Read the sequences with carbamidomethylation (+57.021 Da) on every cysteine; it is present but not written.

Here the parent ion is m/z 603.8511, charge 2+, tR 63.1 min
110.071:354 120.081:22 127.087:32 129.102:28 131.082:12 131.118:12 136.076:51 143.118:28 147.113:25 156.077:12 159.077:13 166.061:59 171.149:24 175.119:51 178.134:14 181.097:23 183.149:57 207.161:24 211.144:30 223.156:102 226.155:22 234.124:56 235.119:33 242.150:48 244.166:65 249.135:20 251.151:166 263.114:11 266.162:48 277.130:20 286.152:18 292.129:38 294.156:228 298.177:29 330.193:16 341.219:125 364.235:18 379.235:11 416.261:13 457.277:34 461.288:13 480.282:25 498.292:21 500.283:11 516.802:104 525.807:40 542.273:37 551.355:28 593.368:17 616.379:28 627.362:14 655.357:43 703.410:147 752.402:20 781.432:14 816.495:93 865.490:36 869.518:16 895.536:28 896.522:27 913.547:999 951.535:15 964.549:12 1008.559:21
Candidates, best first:
#1 (carb)-LHPISVTLQR (prob. 99%)
PTMs: carbamylation on the N-terminus
Error: -0.3 ppm
Matched intensity: 65%
Backbone bonds with an ion: 7 of 9
Neutral mass: 1205.688 Da
Order taken from the database: V6-T7, L8-Q9
Fragment assignments:
110.071  H immonium
129.102  a1
175.119  y1
183.149  internal-PI-CO
211.144  internal-PI
235.119  internal-HP
242.150  internal-LQ
266.162  a2
286.152  y2-NH3
294.156  b2
298.177  internal-PIS
416.261  y3
457.277  y8++
498.292  internal-PISVT
500.283  y4-NH3
516.802  b9++
525.807  y9++
616.379  y5
703.410  y6
816.495  y7
895.536  y8-H2O
896.522  y8-NH3
913.547  y8

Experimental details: Derived from Homo sapiens. The sample: clinical group: histologically normal; time: fetal; material: placenta; extract: basic reversed-phase peptide fractionation; method: basic reversed-phase fractionation, LTQ Orbitrap Elite; fraction: 13. Digested with trypsin. Fragmented by HCD.